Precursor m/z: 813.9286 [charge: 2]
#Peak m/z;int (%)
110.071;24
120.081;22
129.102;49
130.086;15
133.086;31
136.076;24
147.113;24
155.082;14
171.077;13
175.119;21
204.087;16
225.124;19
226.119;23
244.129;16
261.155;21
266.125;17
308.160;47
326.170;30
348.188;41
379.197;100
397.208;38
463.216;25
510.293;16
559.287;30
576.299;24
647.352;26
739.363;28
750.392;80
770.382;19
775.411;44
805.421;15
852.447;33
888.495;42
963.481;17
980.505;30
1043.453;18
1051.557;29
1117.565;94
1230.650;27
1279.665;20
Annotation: 110.071 H immonium, 129.102 y1-H2O, 130.086 y1-NH3, 136.076 Y immonium, 147.113 y1, 225.124 b2, 244.129 y2-NH3, 261.155 y2, 266.125 int(HQ), 308.160 b3-H2O, 326.170 b3, 348.188 y3, 379.197 b4-H2O, 397.208 b4, 463.216 y4, 510.293 b5, 559.287 y9²⁺, 576.299 y5, 647.352 b6, 739.363 y6, 750.392 y13²⁺, 775.411 b7, 805.421 prec-NH3²⁺, 852.447 y7, 888.495 b8, 963.481 y8-NH3, 980.505 y8, 1051.557 b9, 1117.565 y9, 1230.650 y10, 1279.665 b11
Interpretation: [Formyl]-VPTAIHQLYLDSNK 90%
Elemental formula: C73H115N19O23
Monoisotopic mass: 1625.8413 Da
Precursor mass error: +0.8 ppm
Matched intensity: 86%
Cleavages seen: 13 of 13
Measured neutral mass: 1625.843 Da
Order taken from the database: none

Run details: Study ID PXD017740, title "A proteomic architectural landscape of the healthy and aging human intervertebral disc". The sample was sourced from Homo sapiens. Experimental condition: material: intervertebral disc; extract: 4M guanidine hydrochloride extract, tryptic peptides; fraction: high pH reversed-phase fraction 2. Peptides were generated by digestion with trypsin. Peptides were fragmented with HCD and the spectra were recorded on Orbitrap Fusion Lumos.